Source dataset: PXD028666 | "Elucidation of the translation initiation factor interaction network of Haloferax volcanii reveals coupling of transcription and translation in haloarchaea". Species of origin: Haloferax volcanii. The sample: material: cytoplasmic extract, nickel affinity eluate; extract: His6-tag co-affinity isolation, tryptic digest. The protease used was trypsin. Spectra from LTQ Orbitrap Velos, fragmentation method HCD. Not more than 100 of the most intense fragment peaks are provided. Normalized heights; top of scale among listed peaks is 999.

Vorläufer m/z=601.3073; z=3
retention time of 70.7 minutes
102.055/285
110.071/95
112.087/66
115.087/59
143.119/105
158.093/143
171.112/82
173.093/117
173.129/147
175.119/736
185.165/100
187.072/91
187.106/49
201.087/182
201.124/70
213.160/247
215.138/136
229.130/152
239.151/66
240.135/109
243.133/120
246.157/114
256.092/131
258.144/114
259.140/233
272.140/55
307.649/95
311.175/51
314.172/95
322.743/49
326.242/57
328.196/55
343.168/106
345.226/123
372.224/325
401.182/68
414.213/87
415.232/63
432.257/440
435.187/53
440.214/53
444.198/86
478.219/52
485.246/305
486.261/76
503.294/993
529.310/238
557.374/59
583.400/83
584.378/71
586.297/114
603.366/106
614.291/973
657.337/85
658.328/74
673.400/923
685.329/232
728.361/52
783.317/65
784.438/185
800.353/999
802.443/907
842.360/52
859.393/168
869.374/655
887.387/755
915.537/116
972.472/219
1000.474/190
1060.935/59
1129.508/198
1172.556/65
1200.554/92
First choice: RDAAAEADSLEAVASVAR
Confidence: almost certain
Alternative assignments: none in contention
Calculated mass: 1800.8966 Da
Precursor mass error: +1.9 ppm
Explained intensity: 82%
Cleavages seen: 14 of 17
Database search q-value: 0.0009
Observed mass: 1800.900 Da
Cleavage: one end was not made by the enzyme
Assigned peaks: imm. E = 102.055, imm. R-NH3 = 112.087, AV-CO internal = 143.119, y1-NH3 = 158.093, AV internal = 171.112, AE-CO internal = 173.093, SL-CO internal = 173.129, y1 = 175.119, DA internal = 187.072, SV internal = 187.106, AE internal = 201.087, SL internal = 201.124, LE-CO internal = 215.138, y2-NH3 = 229.130, VAS-H2O internal = 240.135, LE internal = 243.133, y2 = 246.157, VAS internal = 258.144, b6++ = 307.649, LEA internal = 314.172, y3-NH3 = 328.196, y3 = 345.226, b4 = 414.213, y4-NH3 = 415.232, y4 = 432.257, b9-H2O++ = 435.187, b9++ = 444.198, b5 = 485.246, y5 = 503.294, y12-NH3++ = 586.297, b6 = 614.291, a7 = 657.337, y7 = 673.400, b7 = 685.329, y8-H2O = 784.438, b8 = 800.353, y8 = 802.443, a9 = 859.393, b9-H2O = 869.374, b9 = 887.387, y9 = 915.537, a10 = 972.472, b10 = 1000.474, b11 = 1129.508, a12 = 1172.556, b12 = 1200.554